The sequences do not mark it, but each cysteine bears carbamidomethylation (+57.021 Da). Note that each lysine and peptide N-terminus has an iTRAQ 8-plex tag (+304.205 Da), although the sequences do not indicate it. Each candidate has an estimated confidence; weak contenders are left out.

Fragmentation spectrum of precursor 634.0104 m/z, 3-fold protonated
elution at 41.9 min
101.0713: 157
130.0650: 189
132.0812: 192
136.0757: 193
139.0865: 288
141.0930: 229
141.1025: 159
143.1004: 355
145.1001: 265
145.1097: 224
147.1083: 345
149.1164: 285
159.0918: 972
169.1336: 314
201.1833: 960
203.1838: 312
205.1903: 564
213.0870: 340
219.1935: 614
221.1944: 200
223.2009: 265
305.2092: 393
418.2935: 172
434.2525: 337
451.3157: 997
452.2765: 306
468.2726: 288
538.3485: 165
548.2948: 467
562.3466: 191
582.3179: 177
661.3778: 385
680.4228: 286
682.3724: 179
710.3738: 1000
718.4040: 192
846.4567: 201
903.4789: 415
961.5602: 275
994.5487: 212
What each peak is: 451.3157 = y1 +K; 680.4228 = y3 +TQ; 434.2525 = b1 +E; 548.2948 = b2 +N; 661.3778 = b3 +L; 718.4040 = b4 +G; 846.4567 = b5 +Q; 903.4789 = b6 +G; 562.3466 = y2-NH3; 101.0713 = Imm-Q; 159.0918 = Imm-W; 305.2092 = whole tag
Best candidate: ENLGQGWMTQK
Probability correct: 99%
Other possibilities: none
Monoisotopic mass: 1899.0134 Da | Error: -2.1 ppm | Share of listed intensity explained: 36% | Bond coverage: 8 of 10 | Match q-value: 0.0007 | Protein match: Epoxide hydrolase 1 (EPHX1, P07099) | Position in protein: 376-386 | Neutral mass: 1899.009 Da | Stretches of unproven order: W7-M8, T9-Q10

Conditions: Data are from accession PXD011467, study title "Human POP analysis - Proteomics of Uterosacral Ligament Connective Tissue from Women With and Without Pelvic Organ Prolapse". Organism of origin: Homo sapiens. Sample details: material: uterosacral ligament connective tissue. Proteins were proteolysed with trypsin. MS used: Q Exactive.